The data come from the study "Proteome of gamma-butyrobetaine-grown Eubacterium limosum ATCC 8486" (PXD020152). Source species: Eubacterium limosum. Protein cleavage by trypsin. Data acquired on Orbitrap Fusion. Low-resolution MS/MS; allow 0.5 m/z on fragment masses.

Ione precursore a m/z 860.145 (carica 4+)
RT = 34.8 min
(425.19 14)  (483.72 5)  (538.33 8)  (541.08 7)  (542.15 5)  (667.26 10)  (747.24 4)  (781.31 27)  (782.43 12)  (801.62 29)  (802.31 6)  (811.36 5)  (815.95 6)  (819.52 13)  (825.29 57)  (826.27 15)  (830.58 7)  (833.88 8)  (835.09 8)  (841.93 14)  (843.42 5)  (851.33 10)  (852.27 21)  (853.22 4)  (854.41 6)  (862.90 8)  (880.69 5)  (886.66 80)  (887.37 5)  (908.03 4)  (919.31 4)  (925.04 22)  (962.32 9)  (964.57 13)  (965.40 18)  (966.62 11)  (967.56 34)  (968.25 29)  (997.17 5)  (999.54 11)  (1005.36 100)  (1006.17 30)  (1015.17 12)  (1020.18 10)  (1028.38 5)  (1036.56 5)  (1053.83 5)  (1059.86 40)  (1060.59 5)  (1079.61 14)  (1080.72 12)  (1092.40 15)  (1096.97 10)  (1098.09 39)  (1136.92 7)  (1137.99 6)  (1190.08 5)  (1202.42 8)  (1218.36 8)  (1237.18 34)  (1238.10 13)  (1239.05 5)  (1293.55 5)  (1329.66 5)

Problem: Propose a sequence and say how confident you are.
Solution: DHKDSYDESTVSAEHILTEDEALANEIYDK
Posterior probability: 99%

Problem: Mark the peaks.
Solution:
y3: 425.19
y4: 538.33
y5: 667.26
y6: 781.31
y6 M+1: 782.43
b21 3+: 801.62
b22 3+: 825.29
b15 2+: 851.33
y7: 852.27
y7 M+1: 853.22
b24 3+: 886.66
b16 2+: 908.03
a8: 962.32
b17 2+: 964.57
y8: 965.40
b26 3+: 967.56
b27 3+: 1005.36
b18 2+: 1015.17
y9: 1036.56
b28 3+: 1059.86
b19 2+: 1079.61
b29 3+: 1098.09
b20 2+: 1136.92
b22 2+: 1237.18
b23 2+: 1293.55

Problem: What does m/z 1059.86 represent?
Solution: m/z: 1059.86 | Ion: b28 3+ | Description: the first 28 residues (DHKDSYDESTVSAEHILTEDEALANEIY), charge 3+

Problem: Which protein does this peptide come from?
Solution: peptidylprolyl isomerase (B2M23_07485, A0AAC9QTH2), residues 326 to 355 (not unique: other genes encoding it, 1).

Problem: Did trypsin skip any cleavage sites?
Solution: Count: 1. Location: after K3.